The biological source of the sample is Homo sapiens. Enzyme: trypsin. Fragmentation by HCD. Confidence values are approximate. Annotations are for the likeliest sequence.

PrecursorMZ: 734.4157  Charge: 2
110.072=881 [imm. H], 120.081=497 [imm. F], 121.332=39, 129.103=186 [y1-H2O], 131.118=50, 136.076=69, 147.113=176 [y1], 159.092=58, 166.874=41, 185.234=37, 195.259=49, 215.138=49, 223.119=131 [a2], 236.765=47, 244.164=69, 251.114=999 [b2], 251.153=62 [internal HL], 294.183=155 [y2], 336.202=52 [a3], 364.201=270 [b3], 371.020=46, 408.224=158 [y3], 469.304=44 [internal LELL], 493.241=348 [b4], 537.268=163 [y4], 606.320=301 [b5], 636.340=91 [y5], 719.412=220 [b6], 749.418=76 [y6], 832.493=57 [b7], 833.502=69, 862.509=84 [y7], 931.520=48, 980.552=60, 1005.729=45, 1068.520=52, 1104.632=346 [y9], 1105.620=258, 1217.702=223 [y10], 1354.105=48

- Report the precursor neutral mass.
  That works out to 1466.817 Da: (m/z − 1.00728) × 2.

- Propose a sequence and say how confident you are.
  {"(ac)-AHLELLLVENFK": "near certain, 99%"}

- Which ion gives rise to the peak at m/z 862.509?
  The ion observed at m/z 862.509 is y7. It represents the last 7 residues (LLVENFK), charge 1+.

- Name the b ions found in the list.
  b2, b3, b4, b5, b6 and b7.